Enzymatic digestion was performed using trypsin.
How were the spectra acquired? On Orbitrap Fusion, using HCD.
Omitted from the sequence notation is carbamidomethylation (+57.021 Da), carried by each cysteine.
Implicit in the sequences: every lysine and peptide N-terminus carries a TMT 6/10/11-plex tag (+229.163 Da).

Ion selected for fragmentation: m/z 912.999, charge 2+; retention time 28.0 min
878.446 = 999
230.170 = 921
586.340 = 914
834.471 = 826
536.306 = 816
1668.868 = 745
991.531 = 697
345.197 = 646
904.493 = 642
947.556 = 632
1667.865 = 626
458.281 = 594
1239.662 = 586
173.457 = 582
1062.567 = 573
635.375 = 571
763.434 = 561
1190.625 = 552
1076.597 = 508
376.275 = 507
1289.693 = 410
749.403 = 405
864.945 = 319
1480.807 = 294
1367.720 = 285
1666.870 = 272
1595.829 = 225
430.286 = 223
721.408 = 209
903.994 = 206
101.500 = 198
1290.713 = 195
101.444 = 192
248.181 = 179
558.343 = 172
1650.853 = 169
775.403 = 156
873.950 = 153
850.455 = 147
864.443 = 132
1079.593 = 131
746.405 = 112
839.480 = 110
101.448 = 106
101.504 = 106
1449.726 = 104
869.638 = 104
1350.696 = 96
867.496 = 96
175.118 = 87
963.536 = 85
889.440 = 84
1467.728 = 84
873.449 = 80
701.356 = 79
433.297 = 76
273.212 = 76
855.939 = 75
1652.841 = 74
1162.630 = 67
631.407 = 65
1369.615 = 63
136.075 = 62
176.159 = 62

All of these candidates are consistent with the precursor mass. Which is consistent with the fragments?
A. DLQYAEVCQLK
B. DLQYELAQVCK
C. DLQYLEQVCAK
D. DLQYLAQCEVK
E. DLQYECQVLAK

It's B: DLQYELAQVCK. b and y ions that find a matching peak: 10 for A, 20 for B, 12 for C, 10 for D and 12 for E.

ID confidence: almost certain
Explained peaks:
mz,ion
136.075,imm(Y)
230.170,whole tag
345.197,b1
376.275,y1
430.286,a2
458.281,b2
536.306,y2
558.343,a3
586.340,b3
635.375,y3
721.408,a4
746.405,y4-17
749.403,b4
763.434,y4
834.471,y5
850.455,a5
878.446,b5
903.994,precursor-18^2+
904.493,precursor-17^2+
947.556,y6
963.536,a6
991.531,b6
1062.567,b7
1076.597,y7
1162.630,a8
1190.625,b8
1239.662,y8
1289.693,b9
1350.696,y9-17
1367.720,y9
1449.726,b10
1480.807,y10